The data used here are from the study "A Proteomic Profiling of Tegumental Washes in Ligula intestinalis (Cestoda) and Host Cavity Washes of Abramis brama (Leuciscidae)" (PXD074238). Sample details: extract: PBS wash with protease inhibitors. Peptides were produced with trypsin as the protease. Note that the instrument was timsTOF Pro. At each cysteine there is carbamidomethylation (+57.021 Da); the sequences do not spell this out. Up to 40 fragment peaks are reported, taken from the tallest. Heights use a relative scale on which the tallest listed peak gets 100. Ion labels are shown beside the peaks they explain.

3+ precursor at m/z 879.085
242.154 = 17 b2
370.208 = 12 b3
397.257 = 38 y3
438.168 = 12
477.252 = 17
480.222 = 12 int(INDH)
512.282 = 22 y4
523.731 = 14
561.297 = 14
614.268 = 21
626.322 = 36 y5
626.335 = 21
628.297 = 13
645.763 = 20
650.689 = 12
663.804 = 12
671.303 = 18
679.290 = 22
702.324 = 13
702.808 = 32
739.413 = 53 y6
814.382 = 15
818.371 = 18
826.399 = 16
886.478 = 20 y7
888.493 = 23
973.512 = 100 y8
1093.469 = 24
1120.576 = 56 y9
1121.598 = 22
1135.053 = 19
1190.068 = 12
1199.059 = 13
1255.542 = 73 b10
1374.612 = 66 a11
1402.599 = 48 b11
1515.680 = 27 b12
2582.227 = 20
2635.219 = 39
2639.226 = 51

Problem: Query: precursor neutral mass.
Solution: Multiplying (m/z − 1.00728) by 3 gives a neutral mass of 2634.233 Da.

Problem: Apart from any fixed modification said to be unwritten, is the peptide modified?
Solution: No.

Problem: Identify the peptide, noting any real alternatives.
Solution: LQQGYDHSYYFIFSFINDHIK
Est. probability: 0.99

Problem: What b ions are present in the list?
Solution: b2, b3, b10, b11 and b12.

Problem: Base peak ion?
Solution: At m/z 973.512: y8, corresponding to the last 8 residues (SFINDHIK), charge 1+.